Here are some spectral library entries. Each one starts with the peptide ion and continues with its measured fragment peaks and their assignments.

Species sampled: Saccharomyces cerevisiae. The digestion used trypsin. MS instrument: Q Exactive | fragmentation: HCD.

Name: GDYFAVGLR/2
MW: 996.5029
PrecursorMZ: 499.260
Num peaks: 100
70.066 258
72.081 206 imm. V
74.061 59
84.044 103
84.081 193
86.096 624 imm. L/I
87.055 74
88.039 14 imm. D
91.859 16
98.097 73
101.071 131
102.055 90
110.071 56
115.087 15
116.071 18
119.049 15
120.081 384 imm. F
127.050 45
128.107 51
129.102 227
130.064 39
130.086 114
136.076 902 imm. Y
136.087 23
143.117 999
143.130 18
147.112 216
155.081 15
155.118 38
157.133 53
167.081 60
169.133 91
171.112 54
173.054 21 b2
173.128 707
175.118 137 y1
183.112 44
183.148 70
191.117 24
197.127 73
199.181 46
200.138 92
201.123 178
211.144 21
215.137 20
219.113 60
221.127 85
226.151 17
228.132 139 AVG internal
229.139 14
233.094 15
233.165 15
234.144 19
235.106 42
244.165 59
246.182 15
247.108 101
249.121 50
264.134 17
280.164 18
283.141 90
290.114 47
298.176 17
310.175 22
311.136 46
315.168 20
316.707 15
328.195 24 y3-NH3
336.119 42 b3
345.226 106 y3
362.875 49
385.743 98
386.239 43
392.241 15
402.214 42
412.221 43
419.240 171
439.226 16
444.289 137 y4
454.243 14
465.781 50
497.304 22
515.329 320 y5
525.301 45
526.296 14
535.685 17
543.809 36
548.279 94
560.342 120
589.315 18
647.340 14
662.397 195 y6
673.428 47
695.350 73
696.342 16
770.476 129
796.390 244
827.500 88
828.492 37
890.491 15
How sure: 0.99

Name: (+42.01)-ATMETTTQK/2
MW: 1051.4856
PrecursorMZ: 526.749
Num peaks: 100
74.061 596 imm. T
84.045 252 imm. E-H2O
84.081 704 imm. K-NH3
86.097 999
88.040 45
91.054 39
91.853 59
101.071 300 imm. Q
101.107 44 imm. K
102.055 62 imm. E
104.053 327 imm. M
110.071 54
112.087 65
113.071 76
119.082 38
120.081 156
127.302 41
128.071 46
129.065 62
129.101 530 y1-H2O
130.087 217 y1-NH3
131.080 172
131.117 39
136.076 536
139.213 46
141.065 44
143.081 53
143.118 320
145.061 46
145.097 426
147.112 776 y1
152.070 181
157.097 340
158.092 44
159.075 235
171.112 235
173.054 46
173.091 363
175.118 193
180.283 40
185.091 74
185.129 36
185.165 38
201.125 42
204.132 50
205.101 259
211.010 148
213.087 42
215.101 188 b2
215.140 49
226.119 47
226.154 73
228.135 67
229.116 51
230.112 67
233.094 167
242.151 85
244.164 985
249.158 56
252.132 188
258.143 198 y2-NH3
275.170 78 y2
294.868 46
299.126 54
300.135 77
303.176 50
304.125 58
310.175 48
323.134 38
328.133 66 b3-H2O
344.133 54
346.183 46
351.629 55
352.136 45
357.249 49
371.192 57
373.208 90
376.221 54 y3
383.739 57
394.179 56
415.680 57
416.179 75
416.260 153
442.245 41
448.548 53
455.154 58
463.662 58
477.270 69 y4
481.151 49
578.317 222 y5
579.307 91
630.341 59
638.342 87
652.337 64
707.351 400 y6
752.652 48
753.397 158
772.485 48
838.397 72 y7
882.429 161
How sure: 0.99

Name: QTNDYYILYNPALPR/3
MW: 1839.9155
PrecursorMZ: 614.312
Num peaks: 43
127.154 27
129.102 69
135.691 25
136.076 790 imm. Y
147.112 32
159.090 61
175.118 49 y1
182.302 30
184.073 369
187.143 60
201.123 39
215.137 48
229.116 39
255.143 165 y2-NH3
272.172 156 y2
277.177 171 y5 2+
278.111 42 YN internal
299.215 39
317.168 216
331.125 50 TND internal
385.248 53
393.135 62
442.157 96 b4-NH3
456.289 158 y4
459.187 53 b4
542.908 49
553.341 999 y5
554.352 283
622.238 62 b5
667.387 382 y6
678.362 59
756.388 54
767.298 178 b6-H2O
785.310 76 b6
830.448 371 y7
831.441 232
880.394 63 b7-H2O
881.386 65
943.513 92
944.531 171
1538.762 58
1628.505 66
1687.342 65
How sure: 0.99

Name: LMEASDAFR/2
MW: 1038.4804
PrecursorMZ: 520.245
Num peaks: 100
72.081 108
74.061 17
84.045 45 imm. E-H2O
84.081 147
86.096 568 imm. L/I
101.071 30
102.055 52 imm. E
104.053 151 imm. M
110.071 45
113.071 16
115.087 49
120.081 580 imm. F
124.112 46
129.102 282
130.085 88
131.080 24 AS-CO internal
136.076 160
143.118 26
147.113 127
155.081 18
158.092 32 y1-NH3
159.077 20 AS internal
167.056 22
167.081 16
169.133 999
173.091 21 EA-CO internal
175.118 156 y1
185.165 29
188.074 28
191.117 25
197.127 40
199.180 26
201.088 25 EA internal
203.066 16 SD internal
215.137 32
217.096 50
217.136 724 a2
219.131 17
228.107 30
233.095 65 ME-CO internal
235.106 88
240.133 22
243.132 39
245.076 28
245.130 172 b2
247.107 38
249.158 66
258.142 80
261.090 64 ME internal
263.103 72
264.134 20
274.103 22 ASD internal
276.156 49
277.155 49
294.183 16
299.062 53
300.061 51
301.058 29
305.159 36 y2-NH3
322.189 35 y2
358.158 40
374.173 28 b3
376.193 16 y3-NH3
385.131 26
389.238 48
392.146 20
393.223 250 y3
420.219 15
447.235 15
502.321 32
508.252 59 y4
510.752 19
523.774 18
536.273 21
549.262 16
578.712 16
587.719 41
595.278 148 y5
596.291 45
613.353 22
631.364 96
637.828 25
649.297 16 y6-NH3
651.752 20
662.344 22
663.348 23
666.324 332 y6
721.364 15
746.387 176
748.379 27
761.404 22
762.420 40
763.401 20
777.354 109 y7-H2O
778.343 55 y7-NH3
779.374 19
795.365 571 y7
835.412 20
926.402 97 y8
934.478 16
How sure: 0.99